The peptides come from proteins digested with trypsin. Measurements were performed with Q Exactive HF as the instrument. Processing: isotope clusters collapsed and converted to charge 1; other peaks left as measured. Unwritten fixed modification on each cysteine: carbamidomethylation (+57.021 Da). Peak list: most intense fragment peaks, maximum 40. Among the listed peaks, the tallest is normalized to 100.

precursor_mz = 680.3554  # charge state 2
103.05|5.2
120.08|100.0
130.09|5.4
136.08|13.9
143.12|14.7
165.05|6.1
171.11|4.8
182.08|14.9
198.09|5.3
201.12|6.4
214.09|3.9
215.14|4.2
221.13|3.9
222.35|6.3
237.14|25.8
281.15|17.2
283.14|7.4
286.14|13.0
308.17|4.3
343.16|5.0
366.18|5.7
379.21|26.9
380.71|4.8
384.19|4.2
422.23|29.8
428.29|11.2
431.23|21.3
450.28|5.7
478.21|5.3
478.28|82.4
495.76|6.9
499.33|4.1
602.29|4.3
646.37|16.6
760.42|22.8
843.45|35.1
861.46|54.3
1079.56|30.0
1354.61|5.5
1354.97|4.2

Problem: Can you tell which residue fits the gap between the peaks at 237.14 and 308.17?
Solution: A residue mass of 71.04, that of alanine (A), matches the observed gap of 71.03.

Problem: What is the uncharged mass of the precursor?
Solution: 1358.696 Da, from (m/z − 1.00728) × 2.

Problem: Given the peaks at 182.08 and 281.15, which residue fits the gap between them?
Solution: The spacing of 99.07 matches valine (V), whose residue mass is 99.07.

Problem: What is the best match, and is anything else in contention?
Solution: VHAAVPANTFAVY
How sure: near certain, 99%
Close rivals: none in contention

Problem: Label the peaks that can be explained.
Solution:
F immonium: 120.08
b5: 478.28
b9: 861.46
b9-H2O: 843.45
b11: 1079.56
b9-H2O++: 422.23
b4: 379.21
b2: 237.14
b8: 760.42
b9++: 431.23
y2: 281.15
b7: 646.37
y1: 182.08
internal-AV-CO: 143.12
Y immonium: 136.08
internal-PAN: 283.14
b10-H2O++: 495.76
a5: 450.28
b8++: 380.71
internal-AV: 171.11
b3: 308.17
internal-PANT: 384.19